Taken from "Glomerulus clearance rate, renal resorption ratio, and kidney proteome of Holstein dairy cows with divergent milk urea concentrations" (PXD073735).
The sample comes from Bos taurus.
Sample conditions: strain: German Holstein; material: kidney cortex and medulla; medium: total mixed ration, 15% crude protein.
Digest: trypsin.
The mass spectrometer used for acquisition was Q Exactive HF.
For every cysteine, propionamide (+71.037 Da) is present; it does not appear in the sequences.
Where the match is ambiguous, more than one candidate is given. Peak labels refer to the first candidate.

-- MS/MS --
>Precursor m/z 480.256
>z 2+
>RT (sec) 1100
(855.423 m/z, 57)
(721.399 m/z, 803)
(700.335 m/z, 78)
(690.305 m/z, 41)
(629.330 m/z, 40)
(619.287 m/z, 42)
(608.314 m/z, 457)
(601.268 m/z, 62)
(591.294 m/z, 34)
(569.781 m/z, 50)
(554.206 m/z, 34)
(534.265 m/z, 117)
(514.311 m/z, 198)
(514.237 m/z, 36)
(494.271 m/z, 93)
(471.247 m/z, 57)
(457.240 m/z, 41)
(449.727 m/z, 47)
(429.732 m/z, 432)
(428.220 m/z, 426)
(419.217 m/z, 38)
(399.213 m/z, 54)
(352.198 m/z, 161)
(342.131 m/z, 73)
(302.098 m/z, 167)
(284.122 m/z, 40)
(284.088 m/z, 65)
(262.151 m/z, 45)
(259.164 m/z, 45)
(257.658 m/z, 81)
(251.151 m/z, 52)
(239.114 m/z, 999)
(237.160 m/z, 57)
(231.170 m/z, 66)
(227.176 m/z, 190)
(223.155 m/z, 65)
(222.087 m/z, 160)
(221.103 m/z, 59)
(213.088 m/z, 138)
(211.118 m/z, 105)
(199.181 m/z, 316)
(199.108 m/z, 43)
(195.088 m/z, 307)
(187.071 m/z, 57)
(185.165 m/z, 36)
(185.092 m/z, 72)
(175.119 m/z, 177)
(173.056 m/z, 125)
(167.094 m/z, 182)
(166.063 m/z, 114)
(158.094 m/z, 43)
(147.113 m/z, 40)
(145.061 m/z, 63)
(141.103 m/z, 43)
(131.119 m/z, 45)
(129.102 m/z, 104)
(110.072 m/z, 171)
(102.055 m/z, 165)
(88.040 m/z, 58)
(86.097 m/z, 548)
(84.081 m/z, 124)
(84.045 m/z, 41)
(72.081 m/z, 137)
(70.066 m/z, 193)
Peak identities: [(175.119, "y1"), (494.271, "y4"), (608.314, "y5"), (721.399, "y6"), (429.732, "y7 2+"), (239.114, "b2"), (352.198, "b3"), (158.094, "y1-NH3"), (591.294, "y5-NH3"), (221.103, "b2-H2O"), (211.118, "a2"), (471.247, "precursor-H2O 2+"), (223.155, "internal HI-CO"), (251.151, "internal HI"), (72.081, "Imm-V"), (86.097, "Imm-L/I"), (110.072, "Imm-H")]
Proposed sequence: THINYGVR
Match probability: 99%
Chemical formula: C42H66N14O12
Calculated monoisotopic mass: 958.4985 Da
Intensity explained: 49%
Bond coverage: 5 of 7
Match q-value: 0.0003
Neutral mass: 958.497 Da